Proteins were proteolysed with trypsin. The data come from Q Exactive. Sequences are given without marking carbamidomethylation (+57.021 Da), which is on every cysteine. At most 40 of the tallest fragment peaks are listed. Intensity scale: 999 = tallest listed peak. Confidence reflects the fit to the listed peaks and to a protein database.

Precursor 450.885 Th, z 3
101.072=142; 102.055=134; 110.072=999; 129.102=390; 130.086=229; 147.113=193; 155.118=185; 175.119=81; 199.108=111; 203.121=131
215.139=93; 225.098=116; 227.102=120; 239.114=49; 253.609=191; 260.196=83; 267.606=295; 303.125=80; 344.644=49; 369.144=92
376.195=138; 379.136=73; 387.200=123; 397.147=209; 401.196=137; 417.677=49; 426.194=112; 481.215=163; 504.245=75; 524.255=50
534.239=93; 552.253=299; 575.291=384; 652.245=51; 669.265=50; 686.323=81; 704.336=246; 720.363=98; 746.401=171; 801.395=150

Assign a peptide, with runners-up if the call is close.
HSGDHATQQELK
Reliability: very strong

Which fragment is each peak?
101.072 imm. Q, 102.055 imm. E, 110.072 imm. H, 129.102 y1-H2O, 130.086 y1-NH3, 147.113 y1, 225.098 b2, 260.196 y2, 267.606 b5++, 303.125 b6++, 344.644 b7-H2O++, 379.136 b4-H2O, 397.147 b4, 417.677 b8++, 746.401 y6

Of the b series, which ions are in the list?
b2, b4, b5, b6 and b8.